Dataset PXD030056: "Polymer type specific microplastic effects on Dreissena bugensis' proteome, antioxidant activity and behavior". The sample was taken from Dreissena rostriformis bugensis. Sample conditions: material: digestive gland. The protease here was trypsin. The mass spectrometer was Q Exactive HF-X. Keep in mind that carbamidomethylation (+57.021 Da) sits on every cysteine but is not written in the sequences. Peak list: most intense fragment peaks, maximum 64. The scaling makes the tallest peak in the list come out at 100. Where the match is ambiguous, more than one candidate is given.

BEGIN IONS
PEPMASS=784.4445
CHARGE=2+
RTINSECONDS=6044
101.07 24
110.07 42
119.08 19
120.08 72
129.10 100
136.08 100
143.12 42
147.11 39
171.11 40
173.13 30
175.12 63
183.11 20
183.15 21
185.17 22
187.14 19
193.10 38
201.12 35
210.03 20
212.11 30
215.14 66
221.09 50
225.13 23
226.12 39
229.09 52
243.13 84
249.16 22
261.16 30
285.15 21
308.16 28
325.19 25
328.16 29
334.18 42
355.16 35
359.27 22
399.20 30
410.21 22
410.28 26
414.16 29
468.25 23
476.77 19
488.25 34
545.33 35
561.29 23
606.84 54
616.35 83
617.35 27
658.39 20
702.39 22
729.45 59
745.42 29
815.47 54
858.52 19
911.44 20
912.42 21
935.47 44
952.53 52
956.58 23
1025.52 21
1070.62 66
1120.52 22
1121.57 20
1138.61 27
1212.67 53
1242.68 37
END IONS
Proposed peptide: AVNNVNNIIAGELVK
Posterior probability: 0.99
Also possible: -
Chemical formula: C68H118N20O22; Monoisotopic mass: 1566.8730 Da; Mass error: +1.0 ppm; Bond coverage: 10 of 14; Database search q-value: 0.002; Specificity: one end was not made by the enzyme; Residues the ladder does not order: A1-V2, N7-I8, G11-E12, L13-V14
Fragment matches: 147.11 -> y1 +K | 359.27 -> y3 +LV | 545.33 -> y5 +GE | 729.45 -> y7 +IA | 956.58 -> y9 +NI | 1070.62 -> y10 +N | 171.11 -> b2 +AV | 285.15 -> b3 +N | 399.20 -> b4 +N | 952.53 -> b9 | 129.10 -> y1-H2O | 143.12 -> a2 | 328.16 -> VNN internal